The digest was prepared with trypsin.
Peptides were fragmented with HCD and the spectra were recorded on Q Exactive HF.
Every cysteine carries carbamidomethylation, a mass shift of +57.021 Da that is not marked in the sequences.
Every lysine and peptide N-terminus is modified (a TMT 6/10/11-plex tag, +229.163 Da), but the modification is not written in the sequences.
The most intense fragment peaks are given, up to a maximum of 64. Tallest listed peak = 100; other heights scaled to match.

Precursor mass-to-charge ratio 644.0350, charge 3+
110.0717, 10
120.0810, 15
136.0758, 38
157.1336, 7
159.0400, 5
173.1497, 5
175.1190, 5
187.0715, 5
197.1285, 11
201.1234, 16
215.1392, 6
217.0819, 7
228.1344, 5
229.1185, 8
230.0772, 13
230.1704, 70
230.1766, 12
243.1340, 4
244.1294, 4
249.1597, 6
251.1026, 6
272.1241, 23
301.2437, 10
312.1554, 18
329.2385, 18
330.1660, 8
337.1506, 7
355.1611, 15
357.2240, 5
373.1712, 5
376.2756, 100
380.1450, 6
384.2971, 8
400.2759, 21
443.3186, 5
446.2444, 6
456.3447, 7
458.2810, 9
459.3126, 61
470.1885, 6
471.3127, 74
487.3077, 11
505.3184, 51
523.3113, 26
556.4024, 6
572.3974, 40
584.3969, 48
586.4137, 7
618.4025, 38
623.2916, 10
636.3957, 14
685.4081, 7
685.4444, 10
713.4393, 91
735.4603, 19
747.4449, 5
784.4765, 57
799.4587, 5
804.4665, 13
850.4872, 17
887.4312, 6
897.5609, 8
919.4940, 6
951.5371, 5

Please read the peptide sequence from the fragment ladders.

The precursor ion (m/z 644.0350, charge 3+) has a neutral mass of 1929.083 Da.

The y ladder begins at 19.018 (water plus a proton) and is read from the C-terminus:
y1 376.2756: +357.2578 = K(+229.16)
y2 505.3184: +129.0428 = a mass that would fit E
y3 618.4025: +113.0841 = L/I
y4 747.4449: +129.0424 = E
y5 804.4665: +57.0216 = G
y6 919.4940: +115.0275 = D
Remaining mass between the last y ion and MH+: 1010.60 = an unresolved gap

b ions: N-terminus first, starting mass one proton (1.007):
b1 329.2385: +328.2312 = V with the terminal +229.16
b2 400.2759: +71.0374 = A
b3 471.3127: +71.0368 = A
b4 584.3969: +113.0842 = L/I
b5 713.4393: +129.0424 = E
b6 784.4765: +71.0372 = A
b7 897.5609: +113.0844 = L/I

Across the two ladders, b 897.5609 to the complement of y 919.4940: 114.04 = N

That gives VAALEALNDGEL<129.0428>K; these steps do not settle the rest. L = Leu or Ile.

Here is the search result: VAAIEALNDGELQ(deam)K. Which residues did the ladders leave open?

Gap 129.0428 -> Q(deam) (129.043)
Its calculated mass is 1929.082 Da, and the precursor gives 1929.083.

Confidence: very high, 99%
Fragment ions: y1 +K at 376.2756, y2 +Q(deam) at 505.3184, y3 +L at 618.4025, y4 +E at 747.4449, y5 +G at 804.4665, y6 +D at 919.4940, b1 +V at 329.2385, b2 +A at 400.2759, b3 +A at 471.3127, b4 +I at 584.3969, b5 +E at 713.4393, b6 +A at 784.4765, b7 +L at 897.5609, y2-H2O at 487.3077, a1 at 301.2437, a3 at 443.3186, a4 at 556.4024, a5 at 685.4444, GE internal at 187.0715, IE-CO internal at 215.1392, LN internal at 228.1344, ND internal at 230.0772, IE internal at 243.1340, tag ion at 230.1704